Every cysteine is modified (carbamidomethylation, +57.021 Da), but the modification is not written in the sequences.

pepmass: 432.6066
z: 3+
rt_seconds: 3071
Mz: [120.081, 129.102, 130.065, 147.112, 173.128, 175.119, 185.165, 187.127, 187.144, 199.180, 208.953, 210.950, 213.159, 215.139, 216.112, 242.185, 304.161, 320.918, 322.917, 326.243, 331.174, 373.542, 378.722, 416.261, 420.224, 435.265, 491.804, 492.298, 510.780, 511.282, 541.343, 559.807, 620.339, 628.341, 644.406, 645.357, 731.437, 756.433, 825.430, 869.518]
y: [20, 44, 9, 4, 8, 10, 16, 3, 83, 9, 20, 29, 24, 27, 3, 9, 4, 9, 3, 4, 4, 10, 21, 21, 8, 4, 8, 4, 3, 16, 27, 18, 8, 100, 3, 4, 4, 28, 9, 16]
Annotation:
  175.119 y1 +R
  416.261 y4 +AVA
  628.341 y6 +PD
  756.433 y7 +K
  378.722 y7²⁺
  869.518 y8 +I
  435.265 y8²⁺
  491.804 y9²⁺ +L
  541.343 y10²⁺ +V
  215.139 b2 +TL
  187.144 a2
  185.165 int. LV-CO
  213.159 int. LV
  242.185 int. IK
  326.243 int. LVL
Leading candidate: TLVLIKPDAVAR
How sure: near certain
Next best: n/a
Chemical formula: C59H106N16O16; Calculated mass: 1294.7973 Da; Precursor mass error: +0.5 ppm; Explained intensity: 61%; Cleavages seen: 7 of 11; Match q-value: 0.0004; Precursor neutral mass: 1294.798 Da; Order taken from the database: T1-L2, P7-D8, A9-A11

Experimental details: The protease here was trypsin. For these measurements the instrument was Q Exactive and fragmentation was done by HCD.